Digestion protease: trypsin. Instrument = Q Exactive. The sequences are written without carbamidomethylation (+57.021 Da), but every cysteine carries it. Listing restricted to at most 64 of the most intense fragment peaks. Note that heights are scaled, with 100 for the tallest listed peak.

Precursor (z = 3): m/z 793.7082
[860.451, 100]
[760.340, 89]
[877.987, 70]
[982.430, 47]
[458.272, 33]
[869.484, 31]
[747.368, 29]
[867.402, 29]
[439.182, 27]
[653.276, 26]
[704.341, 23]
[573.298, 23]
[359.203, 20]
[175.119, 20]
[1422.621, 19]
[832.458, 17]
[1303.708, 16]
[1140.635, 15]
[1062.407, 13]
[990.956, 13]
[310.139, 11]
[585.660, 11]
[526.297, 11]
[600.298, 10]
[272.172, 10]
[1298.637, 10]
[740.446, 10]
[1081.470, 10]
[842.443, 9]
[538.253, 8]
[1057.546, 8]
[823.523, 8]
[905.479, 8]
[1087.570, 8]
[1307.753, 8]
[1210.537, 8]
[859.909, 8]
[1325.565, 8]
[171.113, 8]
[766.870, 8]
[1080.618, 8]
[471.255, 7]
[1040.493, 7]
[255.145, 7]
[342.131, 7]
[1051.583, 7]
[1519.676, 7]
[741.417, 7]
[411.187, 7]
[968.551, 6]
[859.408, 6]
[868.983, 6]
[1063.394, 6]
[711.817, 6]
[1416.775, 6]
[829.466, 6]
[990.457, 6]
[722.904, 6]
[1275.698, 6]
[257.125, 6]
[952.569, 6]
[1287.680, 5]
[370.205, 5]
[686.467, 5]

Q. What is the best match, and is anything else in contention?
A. KGGEVEFIPPDEVDYMDVSPR
Match probability: 99%

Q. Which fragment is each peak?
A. [(175.119, "y1 +R"), (272.172, "y2 +P"), (359.203, "y3 +S"), (458.272, "y4 +V"), (573.298, "y5 +D"), (704.341, "y6 +M"), (867.402, "y7 +Y"), (982.430, "y8 +D"), (1210.537, "y10 +EV"), (1325.565, "y11 +D"), (1422.621, "y12 +P"), (711.817, "y12++"), (1519.676, "y13 +P"), (760.340, "y13++"), (471.255, "b5"), (600.298, "b6 +E"), (747.368, "b7 +F"), (860.451, "b8 +I"), (1298.637, "b12"), (255.145, "y2-NH3"), (842.443, "b8-H2O"), (832.458, "a8"), (310.139, "int. PPD"), (342.131, "int. PDE"), (439.182, "int. PPDE"), (538.253, "int. PPDEV"), (653.276, "int. PPDEVD")]

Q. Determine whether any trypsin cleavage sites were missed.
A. Yes; the enzyme missed 1, after K1.

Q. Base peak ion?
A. The peak at m/z 860.451 belongs to b8, i.e. the first 8 residues (KGGEVEFI), charge 1+.

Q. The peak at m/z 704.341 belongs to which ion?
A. The peak at m/z 704.341 is the ion y6, which here means the last 6 residues (MDVSPR), charge 1+.

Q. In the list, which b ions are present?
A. b5, b6, b7, b8 and b12.